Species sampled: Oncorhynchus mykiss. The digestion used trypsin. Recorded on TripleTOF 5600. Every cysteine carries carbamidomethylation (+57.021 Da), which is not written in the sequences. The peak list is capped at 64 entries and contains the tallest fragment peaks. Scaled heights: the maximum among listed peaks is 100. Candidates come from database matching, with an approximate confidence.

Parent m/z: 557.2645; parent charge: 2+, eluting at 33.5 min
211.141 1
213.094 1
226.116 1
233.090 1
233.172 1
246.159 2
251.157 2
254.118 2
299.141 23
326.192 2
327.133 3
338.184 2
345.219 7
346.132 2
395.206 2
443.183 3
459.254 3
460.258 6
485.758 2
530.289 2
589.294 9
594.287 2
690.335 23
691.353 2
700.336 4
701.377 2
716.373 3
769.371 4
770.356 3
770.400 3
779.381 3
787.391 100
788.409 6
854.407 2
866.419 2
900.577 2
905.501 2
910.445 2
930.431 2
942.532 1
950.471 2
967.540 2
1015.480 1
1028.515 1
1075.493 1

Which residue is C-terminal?
The residue is arginine (R).

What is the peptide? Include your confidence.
{"YYPTEDVAR": "confident, 99%"}

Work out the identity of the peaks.
mz,ion
246.159,y2
299.141,a2
327.133,b2
345.219,y3
460.258,y4
589.294,y5
690.335,y6
769.371,y7-H2O
770.356,y7-NH3
787.391,y7
950.471,y8